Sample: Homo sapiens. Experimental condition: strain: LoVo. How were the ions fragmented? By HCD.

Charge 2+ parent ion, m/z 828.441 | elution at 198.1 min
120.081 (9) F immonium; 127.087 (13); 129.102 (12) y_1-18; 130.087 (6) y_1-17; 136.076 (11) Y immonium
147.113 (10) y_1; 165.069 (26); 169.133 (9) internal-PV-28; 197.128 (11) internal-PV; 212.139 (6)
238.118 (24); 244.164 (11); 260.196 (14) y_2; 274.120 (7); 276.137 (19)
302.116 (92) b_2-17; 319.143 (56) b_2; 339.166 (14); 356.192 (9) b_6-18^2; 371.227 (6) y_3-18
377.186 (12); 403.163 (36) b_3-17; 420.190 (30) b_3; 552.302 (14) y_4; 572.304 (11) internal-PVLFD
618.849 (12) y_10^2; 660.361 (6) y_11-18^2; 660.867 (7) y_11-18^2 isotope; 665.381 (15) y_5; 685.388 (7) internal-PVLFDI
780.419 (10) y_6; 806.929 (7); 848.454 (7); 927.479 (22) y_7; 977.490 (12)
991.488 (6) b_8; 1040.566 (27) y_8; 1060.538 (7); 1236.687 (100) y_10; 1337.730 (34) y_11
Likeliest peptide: [Carbamyl]-M[Oxidation]KTPVLFDIYEIK (confident)
Mods: carbamylation on the N-terminus and oxidation on M1
Monoisotopic mass: 1654.8640 Da
Share of listed intensity explained: 78%
Bond coverage: 9 of 12
Observed mass: 1654.867 Da
Order not fixed by the main ion series: M1-K2, P4-V5, Y10-E11